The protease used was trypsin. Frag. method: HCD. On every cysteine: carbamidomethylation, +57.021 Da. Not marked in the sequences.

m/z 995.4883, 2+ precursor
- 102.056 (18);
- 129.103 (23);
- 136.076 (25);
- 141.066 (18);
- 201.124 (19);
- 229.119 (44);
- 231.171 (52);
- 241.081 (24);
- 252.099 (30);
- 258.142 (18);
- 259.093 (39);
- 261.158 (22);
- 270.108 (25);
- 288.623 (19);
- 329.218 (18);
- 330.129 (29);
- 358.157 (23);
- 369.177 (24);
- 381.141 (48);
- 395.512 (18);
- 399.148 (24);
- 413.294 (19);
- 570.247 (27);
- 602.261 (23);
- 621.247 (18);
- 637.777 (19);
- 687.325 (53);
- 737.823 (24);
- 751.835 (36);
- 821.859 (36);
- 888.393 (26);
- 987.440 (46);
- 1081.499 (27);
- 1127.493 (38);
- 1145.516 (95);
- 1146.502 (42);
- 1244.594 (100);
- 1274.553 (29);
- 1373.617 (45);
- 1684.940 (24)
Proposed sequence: VESTYGHNVSAVEEASVVL
Confidence: strong, 90%
PTMs: none
Calculated mass: 1988.9691 Da
Share of listed intensity explained: 56%
Backbone bonds with an ion: 8 of 18
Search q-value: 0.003
Neutral mass: 1988.962 Da
Specificity: one end was not made by the enzyme
Order taken from the database: V1-E2, S3-N8, S10-A11, A15-V17, V18-L19
Ions assigned: 102.06 immonium E, 136.08 immonium Y, 201.12 a2, 229.12 b2, 231.17 y2, 241.08 EE-H2O internal, 259.09 EE internal, 330.13 EEA internal, 687.33 b13²⁺, 751.84 b14²⁺, 821.86 b16-H2O²⁺, 888.39 b8, 987.44 b9, 1127.49 b11-H2O, 1145.52 b11, 1244.59 b12, 1373.62 b13